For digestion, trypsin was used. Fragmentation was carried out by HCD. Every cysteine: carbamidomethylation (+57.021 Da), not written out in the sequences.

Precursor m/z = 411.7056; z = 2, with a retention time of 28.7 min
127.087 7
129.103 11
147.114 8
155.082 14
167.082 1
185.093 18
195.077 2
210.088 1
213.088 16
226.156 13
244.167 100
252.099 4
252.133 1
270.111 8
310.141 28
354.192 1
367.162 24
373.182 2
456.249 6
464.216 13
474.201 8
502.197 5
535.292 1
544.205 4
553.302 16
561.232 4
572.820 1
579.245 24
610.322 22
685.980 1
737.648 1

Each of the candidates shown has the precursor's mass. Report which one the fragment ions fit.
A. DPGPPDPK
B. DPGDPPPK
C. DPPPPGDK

DPGPPDPK, candidate A.

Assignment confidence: 99%
Ions assigned:
* 244.167 = y2
* 310.141 = int. PPD
* 367.162 = b4
* 579.245 = b6
* 610.322 = y6
* 185.093 = a2
* 553.302 = y5
* 213.088 = b2
* 155.082 = int. PG
* 226.156 = y2-H2O
* 464.216 = b5
* 129.103 = y1-H2O
* 147.114 = y1
* 270.111 = b3
* 127.087 = int. PG-CO
* 456.249 = y4
* 561.232 = b6-H2O
* 252.099 = b3-H2O
* 195.077 = b2-H2O
* 354.192 = y7++
* 535.292 = y5-H2O
* 252.133 = int. PGP